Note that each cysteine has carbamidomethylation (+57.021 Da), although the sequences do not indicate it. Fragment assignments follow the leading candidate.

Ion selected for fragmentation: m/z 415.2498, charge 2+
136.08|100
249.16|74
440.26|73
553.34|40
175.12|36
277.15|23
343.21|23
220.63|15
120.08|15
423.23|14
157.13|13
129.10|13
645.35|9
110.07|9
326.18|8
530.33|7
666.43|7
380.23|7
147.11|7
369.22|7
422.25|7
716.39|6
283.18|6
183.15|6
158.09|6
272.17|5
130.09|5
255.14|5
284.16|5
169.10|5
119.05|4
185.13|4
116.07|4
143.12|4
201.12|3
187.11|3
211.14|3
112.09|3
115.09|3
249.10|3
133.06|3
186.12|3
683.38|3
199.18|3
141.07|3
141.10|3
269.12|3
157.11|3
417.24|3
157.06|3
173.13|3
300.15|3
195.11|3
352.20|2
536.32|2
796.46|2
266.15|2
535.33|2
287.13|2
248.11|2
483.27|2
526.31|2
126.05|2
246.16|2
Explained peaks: [(147.11, "y1 +K"), (352.20, "b3 +TLH"), (423.23, "b4 +A"), (536.32, "b5 +I"), (683.38, "b6 +F"), (129.10, "y1-H2O"), (130.09, "y1-NH3"), (277.15, "y2-NH3"), (110.07, "immonium H"), (120.08, "immonium F")]
Interpretation: TLHAIFK
Posterior probability: 90%
Alternatives: nothing close
Formula: C40H64N10O9 | Calculated monoisotopic mass: 828.4858 Da | Precursor error: -0.9 ppm | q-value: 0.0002 | Source protein: Hepatocyte nuclear factor 6 (ONECUT1, Q9UBC0) | Taxon: Homo sapiens | Neutral mass: 828.485 Da

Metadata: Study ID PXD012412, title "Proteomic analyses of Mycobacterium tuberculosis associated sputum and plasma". Organisms in this study: Mycobacterium tuberculosis and Homo sapiens. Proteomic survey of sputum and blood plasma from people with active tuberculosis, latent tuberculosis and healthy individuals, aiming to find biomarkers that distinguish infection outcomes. Experimental condition: extract: FASP tryptic digest. Enzyme used for proteolysis: trypsin. Fragmentation: HCD; instrument: Q Exactive.